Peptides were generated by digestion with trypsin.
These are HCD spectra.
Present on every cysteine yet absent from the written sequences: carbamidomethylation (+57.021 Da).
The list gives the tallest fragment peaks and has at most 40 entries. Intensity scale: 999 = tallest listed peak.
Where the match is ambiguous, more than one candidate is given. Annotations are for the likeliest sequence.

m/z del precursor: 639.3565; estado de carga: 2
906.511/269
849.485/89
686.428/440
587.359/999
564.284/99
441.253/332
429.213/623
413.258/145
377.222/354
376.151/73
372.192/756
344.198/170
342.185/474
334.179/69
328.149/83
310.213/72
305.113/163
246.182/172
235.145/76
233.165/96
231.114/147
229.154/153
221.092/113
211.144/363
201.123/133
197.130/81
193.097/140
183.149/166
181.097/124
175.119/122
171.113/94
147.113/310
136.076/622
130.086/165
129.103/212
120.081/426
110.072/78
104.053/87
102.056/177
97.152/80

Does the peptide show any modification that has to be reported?
Yes, the peptide has cyclisation to pyroglutamate on the N-terminus.

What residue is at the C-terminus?
K (lysine).

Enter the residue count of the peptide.
11 residues.

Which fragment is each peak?
147.113	y1 +K
246.182	y2 +V
377.222	y3 +M
587.359	y5 +PI
686.428	y6 +V
849.485	y7 +Y
906.511	y8 +G
372.192	b3 +(pyro)-QFL
429.213	b4 +G
129.103	y1-18
130.086	y1-17
229.154	y2-17
231.114	a2
344.198	a3
171.113	LG internal
183.149	PI-28 internal
193.097	GY-28 internal
197.130	VP internal
211.144	PI internal
221.092	GY internal
310.213	VPI internal
334.179	LGY internal
342.185	PIM internal
441.253	VPIM internal
104.053	Imm-M
120.081	Imm-F
136.076	Imm-Y

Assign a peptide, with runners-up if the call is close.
{"(pyro)-QFLGYVPIMVK": "90%"}

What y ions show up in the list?
y1, y2, y3, y5, y6, y7 and y8.